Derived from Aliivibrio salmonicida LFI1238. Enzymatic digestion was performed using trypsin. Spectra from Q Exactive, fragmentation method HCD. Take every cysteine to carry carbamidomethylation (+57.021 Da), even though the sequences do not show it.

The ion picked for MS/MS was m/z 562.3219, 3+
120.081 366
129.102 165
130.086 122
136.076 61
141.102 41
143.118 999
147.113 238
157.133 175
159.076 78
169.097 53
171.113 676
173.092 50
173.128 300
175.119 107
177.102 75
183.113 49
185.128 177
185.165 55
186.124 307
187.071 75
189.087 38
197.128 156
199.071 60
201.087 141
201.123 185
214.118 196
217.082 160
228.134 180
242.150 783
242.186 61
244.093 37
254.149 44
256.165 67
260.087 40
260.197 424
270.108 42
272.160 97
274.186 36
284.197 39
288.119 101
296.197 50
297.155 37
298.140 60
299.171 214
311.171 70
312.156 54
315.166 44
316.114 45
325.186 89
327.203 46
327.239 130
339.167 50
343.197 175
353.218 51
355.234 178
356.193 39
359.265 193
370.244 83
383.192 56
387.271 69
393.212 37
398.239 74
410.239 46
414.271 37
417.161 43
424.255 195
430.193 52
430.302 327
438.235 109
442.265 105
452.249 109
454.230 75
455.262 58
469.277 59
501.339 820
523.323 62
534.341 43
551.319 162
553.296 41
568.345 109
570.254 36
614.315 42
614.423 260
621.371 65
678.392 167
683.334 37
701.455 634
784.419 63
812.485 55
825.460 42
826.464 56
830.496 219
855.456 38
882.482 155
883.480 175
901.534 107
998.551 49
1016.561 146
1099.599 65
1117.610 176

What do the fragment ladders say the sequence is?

Neutral mass 1683.944 Da (precursor m/z 562.3219, 3+).

y series, reading in from the C-terminus, initial value water plus a proton (19.018):
y1 147.113: +128.095 = K
y2 260.197: +113.084 = L/I
y3 359.265: +99.068 = V
y4 430.302: +71.037 = A
y5 501.339: +71.037 = A
y6 614.423: +113.084 = L/I
y7 701.455: +87.032 = S
y8 830.496: +129.041 = E
y9 901.534: +71.038 = A
y10 1016.561: +115.027 = D
y11 1117.610: +101.049 = T
The gap from the last y ion to the whole peptide (MH+) is 567.34, which corresponds to unidentified residues

b ions read from the N-terminal end; the starting point is a proton (1.007):
b2 171.113: +170.106 = a gap that fits A + V, or G + L/I (order open)
b3 242.150: +71.037 = A
b4 355.234: +113.084 = L/I
b5 469.277: +114.043 = N
b6 568.345: +99.068 = V
b8 784.419: +216.074 = a gap that fits D + T, or E + S (order open)
b9 855.456: +71.037 = A

From these steps alone: [170.106 Da]ALNVTDAESLAAVLK. L = Leu or Ile.

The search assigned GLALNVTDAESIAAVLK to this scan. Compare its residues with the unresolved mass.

GL accounts for the 170.106 gap (calc. 170.106).
The peptide's calculated mass is 1683.941 Da.

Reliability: near certain
Matched peaks:
ion	m/z
y1	147.113
y2	260.197
y3	359.265
y4	430.302
y5	501.339
y6	614.423
y7	701.455
y8	830.496
y9	901.534
y10	1016.561
y11	1117.610
b2	171.113
b3	242.150
b4	355.234
b5	469.277
b6	568.345
b8	784.419
b9	855.456
y1-H2O	129.102
y1-NH3	130.086
y2-H2O	242.186
y8-H2O	812.485
y9-H2O^2	442.265
y10-H2O	998.551
y11-H2O	1099.599
b5-NH3	452.249
b6-NH3	551.319
a2	143.118
a4	327.239
int(LA-CO)	157.133
int(DA-CO)	159.076
int(AE-CO)	173.092
int(VT-CO)	173.128
int(VT-H2O)	183.113
int(LA)	185.128
int(NV-CO)	186.124
int(DA)	187.071
int(TD-CO)	189.087
int(TD-H2O)	199.071
int(AE)	201.087
int(VT)	201.123
int(NV)	214.118
int(TD)	217.082
int(LN)	228.134
int(SIA-H2O)	254.149
int(IAA)	256.165
int(TDA-H2O)	270.108
int(SIA)	272.160
int(AVL)	284.197
int(TDA)	288.119
int(NVT-H2O)	297.155
int(ALN)	299.171
int(NVT)	315.166
int(DAE)	316.114
int(LNV)	327.203
int(SIAA)	343.197
int(ALNV)	398.239
int(TDAE)	417.161
int(NVTD)	430.193
Likely co-fragmented peptide: SGDQVTLVGFGSFIVR, 3+, precursor 561.30. Ions: y1 175.119, b3 260.087, y2 274.186, y3 387.271, y4 534.341, y5 621.371, y6 678.392, y7 825.460, y8 882.482